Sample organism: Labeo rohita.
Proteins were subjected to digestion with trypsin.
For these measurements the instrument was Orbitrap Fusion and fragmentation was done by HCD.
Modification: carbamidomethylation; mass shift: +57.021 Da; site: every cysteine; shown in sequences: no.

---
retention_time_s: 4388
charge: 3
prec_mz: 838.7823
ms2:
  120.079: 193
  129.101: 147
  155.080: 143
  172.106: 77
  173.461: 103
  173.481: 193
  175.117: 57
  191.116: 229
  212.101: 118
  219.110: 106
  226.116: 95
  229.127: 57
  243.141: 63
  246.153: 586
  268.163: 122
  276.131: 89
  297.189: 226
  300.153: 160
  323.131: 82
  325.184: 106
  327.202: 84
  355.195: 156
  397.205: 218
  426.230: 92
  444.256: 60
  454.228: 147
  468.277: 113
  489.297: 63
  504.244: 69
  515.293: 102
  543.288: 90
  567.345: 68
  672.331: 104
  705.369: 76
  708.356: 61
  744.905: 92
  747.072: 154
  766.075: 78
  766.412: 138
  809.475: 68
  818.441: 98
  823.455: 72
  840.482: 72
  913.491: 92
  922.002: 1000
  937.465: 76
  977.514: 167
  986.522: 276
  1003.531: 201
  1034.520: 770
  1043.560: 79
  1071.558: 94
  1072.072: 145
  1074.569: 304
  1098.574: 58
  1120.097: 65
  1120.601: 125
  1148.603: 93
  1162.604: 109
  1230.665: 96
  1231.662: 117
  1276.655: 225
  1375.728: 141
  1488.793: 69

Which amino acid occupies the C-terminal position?
R = arginine.

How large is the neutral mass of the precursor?
That works out to 2513.325 Da: (m/z − 1.00728) × 3.

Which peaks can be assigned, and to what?
120.079 → imm. F
155.080 → internal-GP
175.117 → y1
191.116 → a2
212.101 → internal-GPG
219.110 → b2
229.127 → y2-NH3
243.141 → internal-NK
246.153 → y2
268.163 → internal-PGL
276.131 → b3
325.184 → internal-GPGL
327.202 → internal-IVN
355.195 → internal-PTGV
397.205 → internal-PGLE
468.277 → internal-PTGVI
515.293 → a6
543.288 → b6
567.345 → internal-PTGVIV
672.331 → b7
708.356 → y6
744.905 → y13^2
747.072 → y21^3
766.075 → y22^3
766.412 → y22^3 iso1
913.491 → y17-NH3^2
922.002 → y17^2
937.465 → y8
977.514 → b19^2
986.522 → y18^2
1034.520 → y9
1071.558 → y20^2
1120.097 → y21^2
1120.601 → y21^2 iso1
1148.603 → y22^2
1162.604 → y10
1276.655 → y11
1375.728 → y12
1488.793 → y13

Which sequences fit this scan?
#1 AFGPGLEPTGVIVNKPTQFTVDAR | 99%
Probably mixed in: LADFGVAGQLTDTQIK (2+), giving b3 300.153, y4 489.297, b5 504.244, y6 705.369, y9 1003.531, y10 1074.569, y12 1230.665